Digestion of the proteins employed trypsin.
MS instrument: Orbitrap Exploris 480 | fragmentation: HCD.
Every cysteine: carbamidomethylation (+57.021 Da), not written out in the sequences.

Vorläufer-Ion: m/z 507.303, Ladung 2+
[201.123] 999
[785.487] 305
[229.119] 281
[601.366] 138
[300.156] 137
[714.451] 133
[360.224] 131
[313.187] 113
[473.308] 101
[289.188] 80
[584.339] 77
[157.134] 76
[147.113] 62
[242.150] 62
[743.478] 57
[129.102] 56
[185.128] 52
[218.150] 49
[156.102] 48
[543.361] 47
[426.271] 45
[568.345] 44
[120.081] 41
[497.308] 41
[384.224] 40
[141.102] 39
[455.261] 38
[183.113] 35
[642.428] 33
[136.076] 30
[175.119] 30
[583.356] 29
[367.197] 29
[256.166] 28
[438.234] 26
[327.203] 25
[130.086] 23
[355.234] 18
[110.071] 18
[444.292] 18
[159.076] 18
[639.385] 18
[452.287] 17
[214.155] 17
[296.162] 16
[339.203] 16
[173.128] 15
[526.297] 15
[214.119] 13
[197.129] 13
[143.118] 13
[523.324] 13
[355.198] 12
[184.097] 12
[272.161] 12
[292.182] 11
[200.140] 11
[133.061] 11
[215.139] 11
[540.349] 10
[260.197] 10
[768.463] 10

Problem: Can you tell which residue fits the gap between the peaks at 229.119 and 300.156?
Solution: Observed difference: 71.037. Matching residue: alanine (A). Residue mass: 71.037.

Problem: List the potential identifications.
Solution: DIALQIAAAK [99%]

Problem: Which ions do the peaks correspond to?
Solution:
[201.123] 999 a2
[785.487] 305 y8
[229.119] 281 b2
[601.366] 138 y6
[300.156] 137 b3
[714.451] 133 y7
[360.224] 131 y4
[313.187] 113 internal ALQ
[473.308] 101 y5
[289.188] 80 y3
[584.339] 77 y6-NH3
[157.134] 76 internal IA-CO
[147.113] 62 y1
[242.150] 62 internal LQ
[743.478] 57 ?
[129.102] 56 y1-H2O
[185.128] 52 internal IA
[218.150] 49 y2
[156.102] 48 ?
[543.361] 47 ?
[426.271] 45 internal IALQ
[568.345] 44 ?
[120.081] 41 ?
[497.308] 41 ?
[384.224] 40 internal QIAA
[141.102] 39 ?
[455.261] 38 ?
[183.113] 35 ?
[642.428] 33 ?
[136.076] 30 ?
[175.119] 30 ?
[583.356] 29 ?
[367.197] 29 ?
[256.166] 28 internal IAA
[438.234] 26 ?
[327.203] 25 internal IAAA
[130.086] 23 y1-NH3
[355.234] 18 internal LQI
[110.071] 18 ?
[444.292] 18 ?
[159.076] 18 ?
[639.385] 18 ?
[452.287] 17 ?
[214.155] 17 internal LQ-CO
[296.162] 16 ?
[339.203] 16 ?
[173.128] 15 ?
[526.297] 15 ?
[214.119] 13 internal AAA
[197.129] 13 ?
[143.118] 13 ?
[523.324] 13 ?
[355.198] 12 ?
[184.097] 12 ?
[272.161] 12 a3
[292.182] 11 ?
[200.140] 11 y2-H2O
[133.061] 11 ?
[215.139] 11 ?
[540.349] 10 ?
[260.197] 10 ?
[768.463] 10 y8-NH3